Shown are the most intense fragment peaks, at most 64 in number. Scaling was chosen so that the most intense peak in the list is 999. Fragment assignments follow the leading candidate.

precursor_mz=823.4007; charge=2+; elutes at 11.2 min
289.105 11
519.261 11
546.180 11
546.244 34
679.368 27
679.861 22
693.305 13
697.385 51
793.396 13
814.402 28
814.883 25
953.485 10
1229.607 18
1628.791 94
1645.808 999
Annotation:
| m/z | ion |
|---|---|
| 546.244 | b4+ |
| 679.368 | y5-H2O+ |
| 693.305 | b5+ |
| 697.385 | y5+ |
| 814.402 | prec-H2O++ |
| 814.883 | prec-NH3++ |
| 953.485 | y7+ |
| 1229.607 | y9+ |
Top candidate: C(cam)QKEFQQSQH(cam)LR - very low

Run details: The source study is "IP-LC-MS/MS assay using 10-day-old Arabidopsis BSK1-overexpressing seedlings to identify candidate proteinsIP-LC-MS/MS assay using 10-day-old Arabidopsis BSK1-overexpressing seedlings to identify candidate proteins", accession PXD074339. Taxon: Arabidopsis thaliana. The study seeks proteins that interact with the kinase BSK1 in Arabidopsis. The sample: material: seedlings; time: 10 days; extract: anti-GFP immunoprecipitation. The enzyme used for digestion was trypsin. Instrument and fragmentation method: timsTOF Pro, CID.